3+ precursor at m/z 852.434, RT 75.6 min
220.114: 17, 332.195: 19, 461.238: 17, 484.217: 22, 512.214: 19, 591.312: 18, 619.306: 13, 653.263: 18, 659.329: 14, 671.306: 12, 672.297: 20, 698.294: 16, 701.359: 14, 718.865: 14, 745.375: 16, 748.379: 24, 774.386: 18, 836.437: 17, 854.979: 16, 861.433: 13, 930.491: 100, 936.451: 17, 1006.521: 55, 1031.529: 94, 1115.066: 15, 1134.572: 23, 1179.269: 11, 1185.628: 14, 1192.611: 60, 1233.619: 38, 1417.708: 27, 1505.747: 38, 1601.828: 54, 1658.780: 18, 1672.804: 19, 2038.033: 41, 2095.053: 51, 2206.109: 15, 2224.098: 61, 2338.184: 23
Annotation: y8 930.491; y9 +T 1031.529; y15 1601.828; y19 2038.033; y20 +G 2095.053; y21 +E 2224.098; b3 +FAL 332.195; b4 +E 461.238; b6 +GT 619.306; y11-H2O 1185.628; y16-NH3++ 836.437; y21-H2O 2206.109; b7-H2O 748.379; b9-H2O 936.451; b12-H2O 1233.619; a6 591.312
Top hit: FALEGTFTSPTVTTATPFMIHTGK (fairly high)
Modifications: none | Chemical formula: C117H179N27O35S | Theoretical neutral mass: 2554.2778 Da | Measured neutral mass: 2554.280 Da | Cleavage: one end was not made by the enzyme | Residues the ladder does not order: F1-L3, F7-S9, P10-A15, P17-K24

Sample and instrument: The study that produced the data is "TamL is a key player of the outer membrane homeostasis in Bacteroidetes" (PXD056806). Taxon: Flavobacterium johnsoniae. Sample details: medium: CYE medium. Peptides were generated by digestion with trypsin. Which instrument? timsTOF Pro.